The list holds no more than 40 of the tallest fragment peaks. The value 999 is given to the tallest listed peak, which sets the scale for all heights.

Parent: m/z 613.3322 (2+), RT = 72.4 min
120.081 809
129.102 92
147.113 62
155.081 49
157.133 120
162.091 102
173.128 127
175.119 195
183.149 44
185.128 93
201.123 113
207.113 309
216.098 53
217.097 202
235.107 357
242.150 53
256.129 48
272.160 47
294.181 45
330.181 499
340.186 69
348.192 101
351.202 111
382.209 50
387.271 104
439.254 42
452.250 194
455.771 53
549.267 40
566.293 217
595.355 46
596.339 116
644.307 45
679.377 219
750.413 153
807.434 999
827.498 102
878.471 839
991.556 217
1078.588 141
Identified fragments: 147.11 [y1 +K], 294.18 [y2 +F], 351.20 [y3 +G], 452.25 [y4 +T], 566.29 [y5 +N], 679.38 [y6 +L], 750.41 [y7 +A], 807.43 [y8 +G], 878.47 [y9 +A], 991.56 [y10 +L], 1078.59 [y11 +S], 235.11 [b2 +FS], 348.19 [b3 +L], 129.10 [y1-H2O], 549.27 [y5-NH3], 217.10 [b2-H2O], 330.18 [b3-H2O], 207.11 [a2], 157.13 [int(LA-CO)], 173.13 [int(SL-CO)], 185.13 [int(LA)], 201.12 [int(SL)], 216.10 [int(NT)], 242.15 [int(LAG)], 272.16 [int(SLA)], 120.08 [imm. F]
Top candidate: FSLAGALNTGFK
Posterior probability: 0.99
Elemental formula: C57H88N14O16 | Share of listed intensity explained: 85% | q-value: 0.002 | Specificity: one end was not made by the enzyme | Residues the ladder does not order: none

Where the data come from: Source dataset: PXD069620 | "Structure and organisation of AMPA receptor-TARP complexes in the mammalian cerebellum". Sample source (organism): Sus scrofa domesticus. The sample: material: cerebellar synaptosome AMPA receptor complexes; treatment: GluA4 nanobody (Nb74) pull-down. Proteins were cut into peptides with trypsin. Spectra from Q Exactive Plus, fragmentation method HCD.